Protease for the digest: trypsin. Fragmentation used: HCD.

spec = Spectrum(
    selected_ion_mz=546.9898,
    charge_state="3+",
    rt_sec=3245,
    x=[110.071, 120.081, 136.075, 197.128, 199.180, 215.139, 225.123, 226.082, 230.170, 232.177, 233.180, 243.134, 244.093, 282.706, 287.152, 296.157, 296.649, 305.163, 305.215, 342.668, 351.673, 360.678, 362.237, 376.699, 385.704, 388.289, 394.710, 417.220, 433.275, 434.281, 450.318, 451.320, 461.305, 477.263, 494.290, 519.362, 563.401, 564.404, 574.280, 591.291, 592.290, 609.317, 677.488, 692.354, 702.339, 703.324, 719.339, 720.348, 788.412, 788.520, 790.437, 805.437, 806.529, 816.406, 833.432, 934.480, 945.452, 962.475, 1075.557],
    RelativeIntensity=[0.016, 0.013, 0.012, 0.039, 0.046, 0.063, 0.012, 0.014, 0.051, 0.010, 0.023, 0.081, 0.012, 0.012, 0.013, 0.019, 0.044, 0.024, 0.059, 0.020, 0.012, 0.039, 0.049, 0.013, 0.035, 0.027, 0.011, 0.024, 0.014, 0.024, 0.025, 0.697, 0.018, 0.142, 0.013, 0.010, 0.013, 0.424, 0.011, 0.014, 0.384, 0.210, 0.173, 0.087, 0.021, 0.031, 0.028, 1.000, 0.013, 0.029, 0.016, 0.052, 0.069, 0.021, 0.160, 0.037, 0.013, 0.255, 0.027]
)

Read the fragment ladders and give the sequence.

Precursor record: m/z 546.9898 | charge 3+ | neutral mass 1637.948 Da.

y series (read from the C-terminus; start 19.018, water plus a proton):
y1 451.320: +432.302 = K(+304.21)
y2 564.404: +113.084 = L/I
y3 677.488: +113.084 = L/I
y4 806.529: +129.041 = E
The gap from the last y ion to the whole peptide (MH+) is 832.43, which corresponds to residues not identified by this step

b series read N-terminus first; origin at a proton (1.007):
b1 362.237: +361.230 = G with the terminal +304.21
b2 477.263: +115.026 = D
b3 592.290: +115.027 = D
b4 720.348: +128.058 = Q
b5 833.432: +113.084 = L/I
b6 962.475: +129.043 = E
b7 1075.557: +113.082 = L/I
What is left from the last b ion to MH+ less water: 545.39 = maybe K(+304.21) + L/I; order not shown

Assigned peptide [TMTpro]-GDDQLELIK[TMTpro], theoretical mass 1637.949 Da. Note that the steps do not separate L from I.

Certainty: 99%
Fragment assignments:
451.320 → y1
564.404 → y2
282.706 → y2 2+
677.488 → y3
806.529 → y4
362.237 → b1
477.263 → b2
592.290 → b3
720.348 → b4
833.432 → b5
962.475 → b6
1075.557 → b7
788.520 → y4-H2O
574.280 → b3-H2O
702.339 → b4-H2O
703.324 → b4-NH3
816.406 → b5-NH3
945.452 → b6-NH3
692.354 → a4
805.437 → a5
934.480 → a6
215.139 → internal-LE-CO
225.123 → internal-LE-H2O
243.134 → internal-LE
244.093 → internal-DQ
305.215 → tag ion